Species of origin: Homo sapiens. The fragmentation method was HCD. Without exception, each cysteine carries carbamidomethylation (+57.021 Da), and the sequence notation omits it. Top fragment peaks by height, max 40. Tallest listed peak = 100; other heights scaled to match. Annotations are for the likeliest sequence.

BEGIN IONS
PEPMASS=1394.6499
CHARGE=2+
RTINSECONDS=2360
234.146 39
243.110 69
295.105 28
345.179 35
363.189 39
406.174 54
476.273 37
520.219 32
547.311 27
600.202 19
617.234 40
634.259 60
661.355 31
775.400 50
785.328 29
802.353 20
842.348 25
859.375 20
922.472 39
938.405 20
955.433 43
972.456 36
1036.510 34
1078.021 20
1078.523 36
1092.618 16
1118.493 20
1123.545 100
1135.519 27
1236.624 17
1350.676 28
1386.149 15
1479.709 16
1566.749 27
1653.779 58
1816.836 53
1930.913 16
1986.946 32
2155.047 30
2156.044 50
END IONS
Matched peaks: 234.15 (y2 +SK), 363.19 (y3 +E), 476.27 (y4 +L), 547.31 (y5 +A), 661.36 (y6 +N), 775.40 (y7 +N), 922.47 (y8 +F), 1036.51 (y9 +N), 1123.55 (y10 +S), 1236.62 (y11 +I), 1350.68 (y12 +N), 1479.71 (y13 +E), 1566.75 (y14 +S), 1653.78 (y15 +S), 1816.84 (y16 +Y), 1986.95 (y18 +GL), 2155.05 (y20 +PA), 1078.02 (y20++), 243.11 (b2 +NQ), 406.17 (b3 +Y), 520.22 (b4 +N), 634.26 (b5 +N), 802.35 (b7 +PA), 859.38 (b8 +G), 972.46 (b9 +L), 1135.52 (b10 +Y), 345.18 (y3-H2O), 617.23 (b5-NH3), 785.33 (b7-NH3), 842.35 (b8-NH3), 955.43 (b9-NH3), 1118.49 (b10-NH3), 1386.15 (parent-NH3++), 1078.52 (y20++ isotope), 2156.04 (y20 isotope)
Peptide call: NQYNNPAGLYSSENISNFNNALESK (confidence 99%)
Precursor error: +4.2 ppm; Protein match: PDZ and LIM domain protein 1 (PDLIM1, O00151); Organism: Homo sapiens; Neutral mass: 2787.285 Da